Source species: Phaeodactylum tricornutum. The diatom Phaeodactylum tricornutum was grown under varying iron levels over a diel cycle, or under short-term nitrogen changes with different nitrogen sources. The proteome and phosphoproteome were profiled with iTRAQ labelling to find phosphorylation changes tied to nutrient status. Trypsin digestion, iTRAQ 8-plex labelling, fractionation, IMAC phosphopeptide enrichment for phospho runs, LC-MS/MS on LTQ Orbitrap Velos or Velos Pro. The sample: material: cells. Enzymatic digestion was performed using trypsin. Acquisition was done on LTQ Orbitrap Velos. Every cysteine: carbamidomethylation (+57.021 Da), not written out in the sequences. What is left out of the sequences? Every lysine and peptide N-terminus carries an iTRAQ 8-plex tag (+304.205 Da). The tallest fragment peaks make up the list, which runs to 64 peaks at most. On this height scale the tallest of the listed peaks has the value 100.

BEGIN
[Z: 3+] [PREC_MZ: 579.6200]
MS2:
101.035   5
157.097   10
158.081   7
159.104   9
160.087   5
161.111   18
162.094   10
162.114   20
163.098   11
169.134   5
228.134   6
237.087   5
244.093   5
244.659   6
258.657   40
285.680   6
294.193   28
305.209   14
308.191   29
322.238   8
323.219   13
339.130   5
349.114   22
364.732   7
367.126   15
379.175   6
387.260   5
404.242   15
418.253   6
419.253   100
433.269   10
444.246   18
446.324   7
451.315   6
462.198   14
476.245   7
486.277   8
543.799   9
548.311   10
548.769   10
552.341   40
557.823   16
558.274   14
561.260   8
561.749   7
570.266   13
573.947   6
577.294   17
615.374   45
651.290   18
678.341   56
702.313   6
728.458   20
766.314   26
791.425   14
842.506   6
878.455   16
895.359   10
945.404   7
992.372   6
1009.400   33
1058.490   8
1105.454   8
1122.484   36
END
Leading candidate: NPVLNEDGNTGM(ox)R
Confidence: near certain, 99%
Calculated mass: 1735.8466 Da | Precursor error: -4.8 ppm | Neutral mass: 1735.838 Da | Stretches of unproven order: P2-V3, G8-T10, G11-R13
Marked peaks: y3 (379.175); y6 (651.290); y7 (766.314); y8 (895.359); y9 (1009.400); y10 (1122.484); y10++ (561.749); b1 (419.253); b3 (615.374); b4 (728.458); b5 (842.506); y7-CH4SO (702.313); y9-CH4SO (945.404); y9-NH3 (992.372); y10-CH4SO (1058.490); y10-NH3 (1105.454); parent-NH3+++ (573.947)